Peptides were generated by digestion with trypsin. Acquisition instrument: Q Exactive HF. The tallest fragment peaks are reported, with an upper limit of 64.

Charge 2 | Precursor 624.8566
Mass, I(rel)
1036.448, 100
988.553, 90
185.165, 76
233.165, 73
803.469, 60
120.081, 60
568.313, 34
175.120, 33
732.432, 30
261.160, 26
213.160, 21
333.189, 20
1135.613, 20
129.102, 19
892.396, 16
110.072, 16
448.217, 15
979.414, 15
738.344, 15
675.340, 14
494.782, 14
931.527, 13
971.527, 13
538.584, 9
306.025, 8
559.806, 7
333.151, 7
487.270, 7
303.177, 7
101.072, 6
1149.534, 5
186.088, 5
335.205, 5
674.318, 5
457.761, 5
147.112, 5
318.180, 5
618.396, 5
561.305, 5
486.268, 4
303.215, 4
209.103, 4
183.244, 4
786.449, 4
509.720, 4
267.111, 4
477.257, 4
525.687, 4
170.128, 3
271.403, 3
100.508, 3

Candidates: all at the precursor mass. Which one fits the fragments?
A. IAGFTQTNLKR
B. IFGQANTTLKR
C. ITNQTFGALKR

B, IFGQANTTLKR. Matched ions (b and y): 4 for A, 12 for B and 4 for C.

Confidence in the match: 0.99
Assigned peaks: y1 = 175.120, y2 = 303.215, y5 = 618.396, y6 = 732.432, y7 = 803.469, y8 = 931.527, y9 = 988.553, y9²⁺ = 494.782, y10 = 1135.613, y10²⁺ = 568.313, b2 = 261.160, b3 = 318.180, y7-NH3 = 786.449, y8-NH3²⁺ = 457.761, y9-NH3 = 971.527, y9-NH3²⁺ = 486.268, y10-NH3²⁺ = 559.806, a2 = 233.165, int(GQ) = 186.088, imm Q = 101.072, imm F = 120.081